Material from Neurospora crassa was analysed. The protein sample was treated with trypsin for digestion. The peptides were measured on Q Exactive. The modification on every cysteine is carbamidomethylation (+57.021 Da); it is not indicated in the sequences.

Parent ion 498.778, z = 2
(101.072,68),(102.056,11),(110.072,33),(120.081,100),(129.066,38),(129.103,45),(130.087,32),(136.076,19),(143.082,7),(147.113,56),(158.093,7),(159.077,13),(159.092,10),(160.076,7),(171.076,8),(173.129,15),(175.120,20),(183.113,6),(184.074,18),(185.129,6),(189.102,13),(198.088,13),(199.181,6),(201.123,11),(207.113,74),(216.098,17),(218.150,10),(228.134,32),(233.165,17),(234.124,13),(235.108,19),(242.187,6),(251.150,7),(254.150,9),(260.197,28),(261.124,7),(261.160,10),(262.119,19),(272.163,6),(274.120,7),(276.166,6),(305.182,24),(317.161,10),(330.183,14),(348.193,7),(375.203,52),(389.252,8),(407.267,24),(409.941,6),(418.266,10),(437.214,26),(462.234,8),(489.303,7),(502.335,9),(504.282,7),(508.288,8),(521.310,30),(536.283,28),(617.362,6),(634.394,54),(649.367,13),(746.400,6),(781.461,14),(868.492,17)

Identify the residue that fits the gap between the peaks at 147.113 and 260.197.
It works out to 113.084, which fits leucine or isoleucine (L/I) (residue mass 113.084).

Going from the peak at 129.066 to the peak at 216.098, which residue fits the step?
They sit 87.032 apart, and that matches serine (S) (residue mass 87.032).

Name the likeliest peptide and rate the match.
GASFLNFLK, probability 99%

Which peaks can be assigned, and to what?
imm F 120.08
int. SF-CO 207.11
a(2) 101.07
y(1) 147.11
y(5) 634.39
int. FLN 375.20
y(1)-H2O 129.10
b(2) 129.07
int. LN 228.13
y(1)-NH3 130.09
y(4) 521.31
y(2) 260.20
y(3) 407.27
int. SF 235.11
int. NF 262.12
y(7) 868.49
b(3) 216.10
y(6) 781.46
int. SFL-H2O 330.18
int. AS 159.08
b(3)-H2O 198.09
int. NF-CO 234.12
y(4)(2+) 261.16
int. SFLN 462.23
y(3)-H2O 389.25
int. SFL 348.19
y(4)-NH3 504.28
y(2)-H2O 242.19
y(5)-NH3 617.36

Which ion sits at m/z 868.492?
The ion at m/z 868.492 is y(7), corresponding to the last 7 residues (SFLNFLK), charge 1+.

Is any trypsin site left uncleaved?
No site was missed.

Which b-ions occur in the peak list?
b2 and b3.